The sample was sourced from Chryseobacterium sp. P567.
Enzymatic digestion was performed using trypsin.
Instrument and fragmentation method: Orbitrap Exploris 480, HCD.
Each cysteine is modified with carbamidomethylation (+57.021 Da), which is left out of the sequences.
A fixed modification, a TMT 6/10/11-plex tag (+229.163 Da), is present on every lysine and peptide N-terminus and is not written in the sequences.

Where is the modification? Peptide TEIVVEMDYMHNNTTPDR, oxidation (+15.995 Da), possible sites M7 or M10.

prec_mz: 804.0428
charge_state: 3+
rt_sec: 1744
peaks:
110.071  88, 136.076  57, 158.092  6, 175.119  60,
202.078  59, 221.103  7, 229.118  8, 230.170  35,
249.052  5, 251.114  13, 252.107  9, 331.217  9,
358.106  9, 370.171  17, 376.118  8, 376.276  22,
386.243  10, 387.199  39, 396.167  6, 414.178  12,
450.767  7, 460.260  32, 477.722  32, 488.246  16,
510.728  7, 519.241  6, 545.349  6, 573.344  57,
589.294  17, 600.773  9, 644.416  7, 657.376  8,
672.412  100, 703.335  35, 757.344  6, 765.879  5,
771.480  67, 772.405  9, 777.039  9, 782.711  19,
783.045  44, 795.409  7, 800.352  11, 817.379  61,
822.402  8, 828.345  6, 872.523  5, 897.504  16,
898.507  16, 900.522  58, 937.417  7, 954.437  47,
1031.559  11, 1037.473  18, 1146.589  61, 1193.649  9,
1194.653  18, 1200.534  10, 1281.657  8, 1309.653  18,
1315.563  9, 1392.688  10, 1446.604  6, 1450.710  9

Supporting ion data: b7 at 1031.559, b8 at 1146.589 and b9 at 1309.653. Fit: M10, not M7. Site = M10; peptide = TEIVVEMDYM[Oxidation]HNNTTPDR.

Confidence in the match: 0.99
Identified fragments: 110.071: H immonium; 136.076: Y immonium; 158.092: y1-NH3; 175.119: y1; 229.118: int(VE); 230.170: whole tag; 252.107: int(HN); 331.217: b1; 358.106: int(EMD-H2O); 370.171: y3-NH3; 376.118: int(EMD); 387.199: y3; 460.260: b2; 477.722: y8++; 488.246: y4; 545.349: a3; 573.344: b3; 589.294: y5; 644.416: a4; 672.412: b4; 703.335: y6; 771.480: b5; 782.711: prec-CH4SO+++; 783.045: prec-CH4SO+++ isotope; 800.352: y7-NH3; 817.379: y7; 872.523: a6; 900.522: b6; 937.417: y8-NH3; 954.437: y8; 1031.559: b7; 1037.473: y9-CH4SO; 1146.589: b8; 1200.534: y10-CH4SO; 1281.657: a9; 1309.653: b9; 1315.563: y11-CH4SO; 1392.688: b10-CH4SO; 1446.604: y12-CH4SO